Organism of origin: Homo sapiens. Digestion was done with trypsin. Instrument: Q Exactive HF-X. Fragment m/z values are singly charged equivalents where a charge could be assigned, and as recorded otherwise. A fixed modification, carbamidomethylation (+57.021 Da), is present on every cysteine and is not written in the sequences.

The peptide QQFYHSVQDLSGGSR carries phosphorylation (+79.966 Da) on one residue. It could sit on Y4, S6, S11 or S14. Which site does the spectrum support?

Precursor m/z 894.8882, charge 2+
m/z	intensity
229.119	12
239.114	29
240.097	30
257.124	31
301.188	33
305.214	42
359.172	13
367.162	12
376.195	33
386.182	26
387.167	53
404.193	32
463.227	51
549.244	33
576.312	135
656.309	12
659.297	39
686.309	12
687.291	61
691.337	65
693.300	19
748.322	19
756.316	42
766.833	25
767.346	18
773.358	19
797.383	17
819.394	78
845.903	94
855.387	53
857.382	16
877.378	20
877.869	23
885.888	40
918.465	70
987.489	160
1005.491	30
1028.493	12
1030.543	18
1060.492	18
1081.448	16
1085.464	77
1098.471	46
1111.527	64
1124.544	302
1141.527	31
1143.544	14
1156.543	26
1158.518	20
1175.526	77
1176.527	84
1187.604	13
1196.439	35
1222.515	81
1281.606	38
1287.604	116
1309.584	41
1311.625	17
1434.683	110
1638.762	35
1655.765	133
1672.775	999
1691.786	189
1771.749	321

The modification sits at S6, so the peptide is QQFYHS[Phospho]VQDLSGGSR. y10 at 1085.464 and y11 at 1222.515 can be explained by S6 but not by Y4. The evidence from y6 at 576.312, y8 at 819.394 and y9 at 918.465 fits S6 and not S11. A modification at S6 accounts for y6 at 576.312, y8 at 819.394 and y9 at 918.465, whereas one at S14 does not.

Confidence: confident, 99%
Peak assignments: [(229.119, "DL internal"), (239.114, "b2-H2O"), (240.097, "b2-NH3"), (257.124, "b2"), (359.172, "y4-NH3"), (376.195, "y4"), (386.182, "b3-H2O"), (387.167, "b3-NH3"), (404.193, "b3"), (463.227, "y5"), (549.244, "b4-H2O"), (576.312, "y6"), (686.309, "b5-H2O"), (687.291, "b5-NH3"), (691.337, "y7"), (693.300, "y12^2"), (766.833, "y13^2"), (819.394, "y8"), (845.903, "parent-H3PO4^2"), (885.888, "parent-H2O^2"), (918.465, "y9"), (987.489, "y10-H3PO4"), (1085.464, "y10"), (1124.544, "y11-H3PO4"), (1196.439, "b9-NH3"), (1222.515, "y11"), (1287.604, "y12-H3PO4"), (1434.683, "y13-H3PO4")]